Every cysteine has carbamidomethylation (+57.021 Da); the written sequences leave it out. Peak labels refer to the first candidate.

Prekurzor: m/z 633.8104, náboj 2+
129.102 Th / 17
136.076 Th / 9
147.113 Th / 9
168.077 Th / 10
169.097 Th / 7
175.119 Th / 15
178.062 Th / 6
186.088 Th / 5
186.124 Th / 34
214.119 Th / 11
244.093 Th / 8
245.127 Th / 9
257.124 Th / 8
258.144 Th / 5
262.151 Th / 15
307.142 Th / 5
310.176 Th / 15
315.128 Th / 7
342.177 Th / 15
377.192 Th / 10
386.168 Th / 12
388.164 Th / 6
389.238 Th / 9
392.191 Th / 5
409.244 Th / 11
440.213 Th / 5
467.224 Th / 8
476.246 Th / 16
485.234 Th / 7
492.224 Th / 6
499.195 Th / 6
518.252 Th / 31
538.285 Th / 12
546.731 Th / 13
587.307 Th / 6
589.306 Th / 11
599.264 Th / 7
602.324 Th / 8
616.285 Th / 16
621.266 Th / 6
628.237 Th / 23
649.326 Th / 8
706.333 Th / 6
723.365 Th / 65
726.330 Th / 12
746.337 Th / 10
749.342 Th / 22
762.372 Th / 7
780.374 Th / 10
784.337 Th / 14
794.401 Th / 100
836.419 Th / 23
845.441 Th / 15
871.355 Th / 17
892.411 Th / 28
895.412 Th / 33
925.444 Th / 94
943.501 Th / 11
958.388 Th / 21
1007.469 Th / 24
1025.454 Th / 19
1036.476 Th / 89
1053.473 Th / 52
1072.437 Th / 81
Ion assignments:
y1-H2O+: 129.102
immonium Y: 136.076
y1+: 147.113
int GQ: 186.088
a2+: 186.124
b2+: 214.119
int AGQ: 257.124
y2+: 310.176
int GQE: 315.128
b3+: 342.177
int AGQE: 386.168
int QMAG: 388.164
y3+: 409.244
y9-H2O++: 518.252
y4+: 538.285
y6-NH3+: 706.333
y6+: 723.365
y7+: 794.401
y8+: 925.444
y9-NH3+: 1036.476
Hits: {"NVQMAGQEVYK": 0.99}
Formula: C54H87N15O18S
Mass error: -0.9 ppm
Backbone bonds with an ion: 8 of 10
Order not shown by the fragments: N1-V2, G6-Q7

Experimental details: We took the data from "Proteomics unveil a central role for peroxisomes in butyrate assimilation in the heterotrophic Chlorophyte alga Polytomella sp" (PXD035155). Organism of origin: Polytomella sp. SAG 198.80. Experimental condition: strain: SAG 198.80; material: cells; medium: HAP medium with acetate (1 gC/L); time: exponential growth phase. Digestion of the proteins employed trypsin. The data come from Q Exactive HF.